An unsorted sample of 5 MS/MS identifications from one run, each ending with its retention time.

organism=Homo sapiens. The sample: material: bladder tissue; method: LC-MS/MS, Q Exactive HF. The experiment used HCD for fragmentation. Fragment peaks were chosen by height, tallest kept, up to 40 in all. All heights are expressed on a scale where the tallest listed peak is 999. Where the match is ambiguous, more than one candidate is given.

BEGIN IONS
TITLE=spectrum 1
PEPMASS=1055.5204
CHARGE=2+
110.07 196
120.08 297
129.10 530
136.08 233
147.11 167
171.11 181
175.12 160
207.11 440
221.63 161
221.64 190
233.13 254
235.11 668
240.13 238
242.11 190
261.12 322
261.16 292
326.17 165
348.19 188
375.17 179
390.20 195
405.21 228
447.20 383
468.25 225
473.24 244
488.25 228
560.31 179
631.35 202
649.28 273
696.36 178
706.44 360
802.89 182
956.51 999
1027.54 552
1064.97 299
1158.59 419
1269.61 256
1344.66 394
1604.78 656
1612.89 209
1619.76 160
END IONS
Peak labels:
* 261.16 = y2 +KN
* 390.20 = y3 +E
* 560.31 = y5 +AV
* 631.35 = y6 +A
* 956.51 = y9 +PEV
* 1027.54 = y10 +A
* 1158.59 = y11 +M
* 1344.66 = y12 +W
* 1604.78 = y14 +PY
* 802.89 = y14++
* 235.11 = b2 +SF
* 348.19 = b3 +I
* 405.21 = b4 +G
* 488.25 = b5-H2O
* 207.11 = a2
* 171.11 = internal-IG
* 233.13 = internal-PY-CO
* 261.12 = internal-PY
* 326.17 = internal-PEV
* 447.20 = internal-PYW
* 468.25 = internal-PEVAA
* 649.28 = internal-PYWMA
* 120.08 = F immonium
* 136.08 = Y immonium
Ranked matches: {"SFIGTPYWMAPEVAAVEKN": 0.99}
RT: 94.9 min

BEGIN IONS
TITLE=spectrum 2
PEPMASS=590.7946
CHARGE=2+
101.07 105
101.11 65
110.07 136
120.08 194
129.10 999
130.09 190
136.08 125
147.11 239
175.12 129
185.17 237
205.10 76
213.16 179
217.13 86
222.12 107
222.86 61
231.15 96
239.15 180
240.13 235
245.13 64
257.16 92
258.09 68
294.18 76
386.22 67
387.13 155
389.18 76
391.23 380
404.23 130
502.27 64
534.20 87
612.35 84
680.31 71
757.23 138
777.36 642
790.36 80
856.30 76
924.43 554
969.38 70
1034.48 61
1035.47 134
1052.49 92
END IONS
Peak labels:
* 147.11 = y1 +K
* 294.18 = y2 +F
* 391.23 = y3 +P
* 680.31 = y5 +C(cam)E
* 777.36 = y6 +P
* 389.18 = y6++
* 924.43 = y7 +F
* 1052.49 = y8 +Q
* 257.16 = b2 +KQ
* 404.23 = b3 +F
* 790.36 = b6 +PC(cam)E
* 1034.48 = b8 +PF
* 129.10 = y1-H2O
* 130.09 = y1-NH3
* 502.27 = y4-H2O
* 1035.47 = y8-NH3
* 239.15 = b2-H2O
* 240.13 = b2-NH3
* 386.22 = b3-H2O
* 101.11 = a1
* 217.13 = internal-FP-CO
* 245.13 = internal-FP
* 258.09 = internal-PC(cam)
* 387.13 = internal-PC(cam)E
* 534.20 = internal-FPC(cam)E
* 101.07 = Q immonium
* 120.08 = F immonium
Ranked matches: {"KQFPC(cam)EPFK": 0.99}
RT: 42.5 min

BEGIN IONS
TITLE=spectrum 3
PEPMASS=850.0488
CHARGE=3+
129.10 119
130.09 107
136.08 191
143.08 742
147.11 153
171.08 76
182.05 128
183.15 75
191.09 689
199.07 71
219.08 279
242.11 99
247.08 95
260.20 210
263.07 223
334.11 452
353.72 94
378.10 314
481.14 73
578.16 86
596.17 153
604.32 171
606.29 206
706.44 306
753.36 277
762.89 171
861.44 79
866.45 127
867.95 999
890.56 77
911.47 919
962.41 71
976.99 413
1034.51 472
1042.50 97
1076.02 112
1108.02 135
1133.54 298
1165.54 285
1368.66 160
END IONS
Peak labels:
* 147.11 = y1 +K
* 260.20 = y2 +L
* 606.29 = y5 +GC(cam)E
* 753.36 = y6 +F
* 866.45 = y7 +L
* 1368.66 = y11
* 762.89 = y12++ +R
* 867.95 = y14++ +PL
* 911.47 = y15++ +S
* 976.99 = y16++ +M
* 1034.51 = y17++ +D
* 1108.02 = y18++ +M(ox)
* 1165.54 = y19++ +D
* 219.08 = b2 +SM
* 334.11 = b3 +D
* 481.14 = b4 +M(ox)
* 596.17 = b5 +D
* 129.10 = y1-H2O
* 130.09 = y1-NH3
* 1076.02 = y18-CH4SO++
* 1133.54 = y19-CH4SO++
* 578.16 = b5-H2O
* 191.09 = a2
* 247.08 = internal-MD
* 263.07 = internal-DM(ox)
* 378.10 = internal-DM(ox)D
* 136.08 = Y immonium
Ranked matches: {"SMDM(ox)DMSPLRPQNYLFGC(cam)ELK": 0.99}
RT: 79.7 min

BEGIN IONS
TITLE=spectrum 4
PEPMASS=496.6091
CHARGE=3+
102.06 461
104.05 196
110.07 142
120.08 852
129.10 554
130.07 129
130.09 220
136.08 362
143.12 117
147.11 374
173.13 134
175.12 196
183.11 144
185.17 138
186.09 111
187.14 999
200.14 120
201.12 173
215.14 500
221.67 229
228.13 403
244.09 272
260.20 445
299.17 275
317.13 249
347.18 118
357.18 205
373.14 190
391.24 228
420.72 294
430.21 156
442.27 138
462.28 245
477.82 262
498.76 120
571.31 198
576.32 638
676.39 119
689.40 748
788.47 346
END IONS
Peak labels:
* 147.11 = y1 +K
* 260.20 = y2 +L
* 391.24 = y3 +M
* 462.28 = y4 +A
* 576.32 = y5 +N
* 689.40 = y6 +L
* 788.47 = y7 +V
* 215.14 = b2 +TI
* 442.27 = b4 +IN
* 571.31 = b5 +E
* 129.10 = y1-H2O
* 130.09 = y1-NH3
* 187.14 = a2
* 186.09 = internal-NA
* 200.14 = internal-IN-CO
* 228.13 = internal-IN
* 244.09 = internal-NE
* 299.17 = internal-LNA
* 317.13 = internal-NAM
* 357.18 = internal-INE
* 373.14 = internal-NEE
* 430.21 = internal-LNAM
* 102.06 = E immonium
* 104.05 = M immonium
Ranked matches: {"TIINEEVLNAMLK": 0.99}
RT: 89.6 min

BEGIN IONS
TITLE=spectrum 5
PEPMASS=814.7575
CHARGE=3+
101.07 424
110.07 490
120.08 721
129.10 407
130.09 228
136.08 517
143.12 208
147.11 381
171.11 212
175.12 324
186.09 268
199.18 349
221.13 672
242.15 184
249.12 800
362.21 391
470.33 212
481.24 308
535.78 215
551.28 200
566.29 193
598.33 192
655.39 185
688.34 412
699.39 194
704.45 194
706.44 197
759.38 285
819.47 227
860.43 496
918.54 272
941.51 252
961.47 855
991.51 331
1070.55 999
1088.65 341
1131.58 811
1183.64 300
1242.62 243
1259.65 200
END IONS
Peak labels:
* 147.11 = y1 +K
* 551.28 = y4 +EQF
* 688.34 = y5 +H
* 759.38 = y6 +A
* 860.43 = y7 +T
* 961.47 = y8 +T
* 481.24 = y8++
* 1131.58 = y10 +GL
* 566.29 = y10++
* 1259.65 = y11 +Q
* 991.51 = y17++
* 249.12 = b2 +TF
* 362.21 = b3 +I
* 598.33 = b5 +VH
* 699.39 = b6 +T
* 941.51 = b8 +IE
* 1070.55 = b9 +E
* 535.78 = b9++
* 1183.64 = b10 +I
* 129.10 = y1-H2O
* 130.09 = y1-NH3
* 1242.62 = y11-NH3
* 221.13 = a2
* 143.12 = internal-GL-CO
* 171.11 = internal-GL
* 186.09 = internal-QG
* 242.15 = internal-IQ
* 101.07 = Q immonium
* 110.07 = H immonium
* 120.08 = F immonium
Ranked matches: {"TFIVHTIEEIQGLTTAHEQFK": 0.99}
RT: 98.8 min